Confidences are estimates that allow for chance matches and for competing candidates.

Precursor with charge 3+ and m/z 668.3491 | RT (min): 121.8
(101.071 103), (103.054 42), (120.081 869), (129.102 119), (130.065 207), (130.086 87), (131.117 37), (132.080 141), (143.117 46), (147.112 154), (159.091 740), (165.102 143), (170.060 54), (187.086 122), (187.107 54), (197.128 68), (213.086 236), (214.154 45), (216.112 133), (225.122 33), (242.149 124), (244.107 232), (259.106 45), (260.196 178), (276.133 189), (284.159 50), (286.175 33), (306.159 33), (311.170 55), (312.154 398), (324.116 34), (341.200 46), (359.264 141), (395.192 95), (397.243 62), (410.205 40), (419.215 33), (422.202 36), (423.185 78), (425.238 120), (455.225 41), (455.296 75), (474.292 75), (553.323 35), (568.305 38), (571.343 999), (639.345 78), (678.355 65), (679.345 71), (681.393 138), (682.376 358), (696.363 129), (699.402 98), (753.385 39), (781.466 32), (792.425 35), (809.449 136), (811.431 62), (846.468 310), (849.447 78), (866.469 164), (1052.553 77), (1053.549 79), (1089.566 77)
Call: IQLM[+57.0215]NSGIGWFQPDVLK - 45%
Observed mass: 2002.025 Da
Matched peaks: immonium Q 101.071, immonium F 120.081, y1-H2O 129.102, y1-NH3 130.086, y1 147.112, immonium W 159.091, int. PD 213.086, a2 214.154, int. GW-CO 216.112, b2-NH3 225.122, b2 242.149, int. GW 244.107, y2 260.196, int. FQ 276.133, y5^2 286.175, int. PDV 312.154, y6-H2O^2 341.200, y3 359.264, int. PDVL 425.238, y4 474.292, y5 571.343, y6-H2O 681.393, y6-NH3 682.376, y6 699.402, y7 846.468, y9 1089.566

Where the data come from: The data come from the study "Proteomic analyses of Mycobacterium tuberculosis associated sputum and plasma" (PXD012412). The study's record names Mycobacterium tuberculosis and Homo sapiens. Sample details: extract: FASP tryptic digest. The digest was prepared with trypsin. Data were collected with HCD fragmentation on Q Exactive.